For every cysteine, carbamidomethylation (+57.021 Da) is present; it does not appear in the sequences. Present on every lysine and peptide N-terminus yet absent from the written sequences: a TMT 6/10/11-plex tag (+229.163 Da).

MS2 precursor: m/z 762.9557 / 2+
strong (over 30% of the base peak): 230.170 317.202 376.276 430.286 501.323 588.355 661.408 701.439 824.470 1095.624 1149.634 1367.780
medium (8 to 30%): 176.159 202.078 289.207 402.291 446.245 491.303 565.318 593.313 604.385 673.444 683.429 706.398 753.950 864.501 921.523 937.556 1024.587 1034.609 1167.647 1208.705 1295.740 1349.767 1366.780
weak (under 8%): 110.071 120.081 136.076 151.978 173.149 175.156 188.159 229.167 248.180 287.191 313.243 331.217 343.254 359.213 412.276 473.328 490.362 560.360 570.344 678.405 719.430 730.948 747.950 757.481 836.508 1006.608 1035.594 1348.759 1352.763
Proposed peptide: SIASLYGLDK [99%]
Elemental formula: C64[13C]8H119N13[15N]2O20
Calculated monoisotopic mass: 1523.8965 Da
Mass error: +0.2 ppm
Intensity explained: 73%
From protein: LysM domain-containing protein (EU348_04365, A0A411DJ78)
Residues: 17-26
Measured neutral mass: 1523.897 Da
Fragment matches:
376.276,y1
491.303,y2
604.385,y3
661.408,y4
824.470,y5
937.556,y6
1024.587,y7
1095.624,y8
1208.705,y9
317.202,b1
430.286,b2
501.323,b3
588.355,b4
701.439,b5
864.501,b6
921.523,b7
1034.609,b8
1149.634,b9
412.276,b2-H2O
570.344,b4-H2O
683.429,b5-H2O
289.207,a1
402.291,a2
473.328,a3
560.360,a4
673.444,a5
836.508,a6
1006.608,a8
753.950,p-H2O++
136.076,imm Y
230.170,whole tag

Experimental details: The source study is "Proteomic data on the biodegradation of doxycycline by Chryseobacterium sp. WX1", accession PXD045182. Sample origin: Chryseobacterium sp. P567. Recorded for this sample: strain: WX1; material: cells; time: 24 h; medium: doxycycline degradation medium. Proteins were proteolysed with trypsin. Spectra were acquired by HCD fragmentation; the instrument was Orbitrap Exploris 480.